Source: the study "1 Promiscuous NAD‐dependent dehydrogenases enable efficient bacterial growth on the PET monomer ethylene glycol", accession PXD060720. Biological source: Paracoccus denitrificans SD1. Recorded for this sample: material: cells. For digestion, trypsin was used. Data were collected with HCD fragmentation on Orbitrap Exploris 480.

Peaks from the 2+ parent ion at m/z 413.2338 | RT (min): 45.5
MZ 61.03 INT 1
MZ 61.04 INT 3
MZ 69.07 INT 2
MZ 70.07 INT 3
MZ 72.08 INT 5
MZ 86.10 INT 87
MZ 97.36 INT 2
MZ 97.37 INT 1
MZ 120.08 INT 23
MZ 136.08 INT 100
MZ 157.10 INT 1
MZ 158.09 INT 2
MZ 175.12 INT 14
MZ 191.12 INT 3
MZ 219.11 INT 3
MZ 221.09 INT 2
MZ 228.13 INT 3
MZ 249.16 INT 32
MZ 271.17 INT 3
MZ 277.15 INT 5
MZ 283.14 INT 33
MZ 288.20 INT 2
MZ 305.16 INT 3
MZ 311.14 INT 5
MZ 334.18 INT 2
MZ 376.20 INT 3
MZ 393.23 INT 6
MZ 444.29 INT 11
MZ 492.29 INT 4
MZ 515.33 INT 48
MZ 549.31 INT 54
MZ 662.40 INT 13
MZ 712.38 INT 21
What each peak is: {"175.12": "y1 +R", "393.23": "y3 +AF", "492.29": "y4 +V", "549.31": "y5 +G", "712.38": "y6 +Y", "277.15": "b2 +IY", "334.18": "b3 +G", "158.09": "y1-17", "305.16": "y2-17", "376.20": "y3-17", "249.16": "a2", "157.10": "internal GV", "191.12": "internal AF-28", "219.11": "internal AF", "221.09": "internal YG", "228.13": "internal GVA", "72.08": "imm(V)", "86.10": "imm(L/I)", "120.08": "imm(F)", "136.08": "imm(Y)"}
Peptide call: IYGVAFR - very high
Formula: C40H60N10O9; Calculated monoisotopic mass: 824.4545 Da; Precursor error: -1.7 ppm; Explained intensity: 75%; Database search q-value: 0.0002; Source protein: Threonine--tRNA ligase (thrS, A1B0M2); Residues: 222-228